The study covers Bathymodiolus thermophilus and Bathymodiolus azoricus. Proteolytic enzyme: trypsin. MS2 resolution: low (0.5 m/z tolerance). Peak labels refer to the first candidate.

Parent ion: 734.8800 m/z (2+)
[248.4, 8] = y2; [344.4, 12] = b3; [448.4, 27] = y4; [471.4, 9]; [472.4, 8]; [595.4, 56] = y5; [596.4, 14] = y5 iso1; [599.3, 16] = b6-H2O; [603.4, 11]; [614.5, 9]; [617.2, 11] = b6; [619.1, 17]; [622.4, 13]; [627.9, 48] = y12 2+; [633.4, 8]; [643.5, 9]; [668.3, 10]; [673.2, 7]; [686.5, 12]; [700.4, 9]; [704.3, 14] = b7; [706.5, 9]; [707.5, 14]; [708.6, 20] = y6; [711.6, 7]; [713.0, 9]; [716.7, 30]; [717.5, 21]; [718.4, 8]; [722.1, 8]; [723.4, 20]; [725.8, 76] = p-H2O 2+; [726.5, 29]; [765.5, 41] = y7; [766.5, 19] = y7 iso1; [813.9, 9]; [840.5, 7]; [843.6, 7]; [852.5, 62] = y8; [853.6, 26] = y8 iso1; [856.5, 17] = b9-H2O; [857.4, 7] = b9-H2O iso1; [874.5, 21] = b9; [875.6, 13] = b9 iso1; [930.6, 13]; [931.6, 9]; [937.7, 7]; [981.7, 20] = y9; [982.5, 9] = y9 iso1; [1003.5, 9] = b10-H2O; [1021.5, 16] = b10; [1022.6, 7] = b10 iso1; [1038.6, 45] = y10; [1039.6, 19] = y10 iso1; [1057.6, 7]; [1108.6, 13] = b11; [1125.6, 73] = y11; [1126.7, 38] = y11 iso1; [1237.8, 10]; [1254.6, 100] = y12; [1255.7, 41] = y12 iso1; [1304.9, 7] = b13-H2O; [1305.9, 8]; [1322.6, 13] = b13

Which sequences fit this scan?
TIESGESGIFSLTK - confident, 99%

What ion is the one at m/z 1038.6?
m/z 1038.6 is y10: the last 10 residues (GESGIFSLTK), charge 1+.

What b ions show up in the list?
b3, b6, b7, b9, b10, b11 and b13.